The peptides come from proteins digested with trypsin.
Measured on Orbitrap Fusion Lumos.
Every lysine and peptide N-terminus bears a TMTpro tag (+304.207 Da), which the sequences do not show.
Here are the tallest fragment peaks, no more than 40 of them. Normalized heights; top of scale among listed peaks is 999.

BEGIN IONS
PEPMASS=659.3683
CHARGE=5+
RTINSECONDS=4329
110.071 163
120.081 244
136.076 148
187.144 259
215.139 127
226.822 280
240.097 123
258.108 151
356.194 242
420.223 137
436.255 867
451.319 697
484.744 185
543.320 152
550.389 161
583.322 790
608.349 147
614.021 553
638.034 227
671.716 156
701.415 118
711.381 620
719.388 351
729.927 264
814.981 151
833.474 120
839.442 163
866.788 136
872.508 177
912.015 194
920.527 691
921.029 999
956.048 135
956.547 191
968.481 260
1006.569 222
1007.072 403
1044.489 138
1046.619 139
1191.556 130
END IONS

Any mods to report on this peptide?
None.

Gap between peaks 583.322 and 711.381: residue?
It works out to 128.059, which fits glutamine (Q) (residue mass 128.059).

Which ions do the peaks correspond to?
110.07 H immonium | 120.08 F immonium | 187.14 int(TI-CO) | 215.14 int(TI) | 240.10 int(QE-H2O) | 258.11 int(QE) | 436.26 b1 | 451.32 y1 | 550.39 y2 | 583.32 b2 | 614.02 y14^3 | 711.38 b3 | 729.93 y10^2 | 814.98 y12^2 | 839.44 b4 | 912.02 y14-NH3^2 | 920.53 y14^2 | 921.03 y14^2 isotope | 956.05 y15^2 | 956.55 y15^2 isotope | 968.48 b5 | 1006.57 y16^2 | 1007.07 y16^2 isotope

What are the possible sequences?
* MFQQEVTITAPNGLHTRPAAQFVK, near certain

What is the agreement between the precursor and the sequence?
m/z (calc) = 659.3682; error = +0.1 ppm.

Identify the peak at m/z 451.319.
m/z 451.319 is labelled y1, which refers to the last residue (K), charge 1+.